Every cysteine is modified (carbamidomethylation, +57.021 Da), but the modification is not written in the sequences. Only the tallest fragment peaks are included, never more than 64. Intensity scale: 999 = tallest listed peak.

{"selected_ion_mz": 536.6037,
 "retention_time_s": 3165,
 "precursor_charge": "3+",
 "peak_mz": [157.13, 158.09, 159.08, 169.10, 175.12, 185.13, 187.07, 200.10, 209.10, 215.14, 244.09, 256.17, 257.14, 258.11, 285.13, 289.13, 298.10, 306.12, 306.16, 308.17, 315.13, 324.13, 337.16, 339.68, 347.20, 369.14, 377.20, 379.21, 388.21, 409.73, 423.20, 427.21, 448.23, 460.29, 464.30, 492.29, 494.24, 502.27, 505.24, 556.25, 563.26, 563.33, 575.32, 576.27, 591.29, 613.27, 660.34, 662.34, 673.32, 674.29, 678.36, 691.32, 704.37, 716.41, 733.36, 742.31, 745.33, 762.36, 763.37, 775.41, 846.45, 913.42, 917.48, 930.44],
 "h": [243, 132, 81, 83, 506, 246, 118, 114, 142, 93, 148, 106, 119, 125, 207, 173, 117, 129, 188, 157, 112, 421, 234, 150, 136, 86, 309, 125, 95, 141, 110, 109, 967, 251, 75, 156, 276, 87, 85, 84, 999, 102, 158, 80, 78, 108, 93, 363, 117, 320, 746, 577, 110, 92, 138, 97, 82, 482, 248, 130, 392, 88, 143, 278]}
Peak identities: y1 175.12 | y2 306.16 | y3 377.20 | y4 448.23 | y5 563.26 | y6 691.32 | y7 762.36 | y9 930.44 | b2 185.13 | b3 256.17 | b5 492.29 | b6 563.33 | b7 678.36 | b7++ 339.68 | b8 775.41 | b8++ 388.21 | b9 846.45 | b10 917.48 | y1-NH3 158.09 | y2-NH3 289.13 | y6-NH3 674.29 | y6-H2O++ 337.16 | y7-NH3 745.33 | y9-NH3 913.42 | b7-H2O 660.34 | a2 157.13 | a5 464.30 | internal-AD-CO 159.08 | internal-PA 169.10 | internal-AD 187.07 | internal-AQ 200.10 | internal-HA 209.10 | internal-QD 244.09 | internal-DAA 258.11 | internal-AVH 308.17 | internal-AQD 315.13 | internal-HAD 324.13 | internal-AAVH 379.21 | internal-VHAD 423.20
Peptide matches: {"LAAVHADPAAQDAAMR": "99%"}
Modified residues: none | Chemical formula: C67H110N22O22S | Monoisotopic mass: 1606.7886 Da | Mass error: +0.4 ppm | Cleavages seen: 13 of 15 | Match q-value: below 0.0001 | Species: Ruegeria pomeroyi | Observed mass: 1606.789 Da
Probably co-isolated: HFAAEGETTSDLATR, 3+, precursor 535.92. Ions: b2 285.13 | y3 347.20 | b4 427.21 | y4 460.29 | b5 556.25 | y5 575.32 | b6 613.27 | b7 742.31

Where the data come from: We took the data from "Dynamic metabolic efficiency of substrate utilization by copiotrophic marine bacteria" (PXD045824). Species listed for the study: Alteromonas macleodii and Ruegeria pomeroyi DSS-3. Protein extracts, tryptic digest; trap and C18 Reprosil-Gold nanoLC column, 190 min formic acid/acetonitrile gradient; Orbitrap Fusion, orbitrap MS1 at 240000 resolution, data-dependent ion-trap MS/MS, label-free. Experimental condition: strain: DSS-3; material: cells; medium: glucose + acetate. Enzyme: trypsin. Mass spectrometer: Orbitrap Fusion.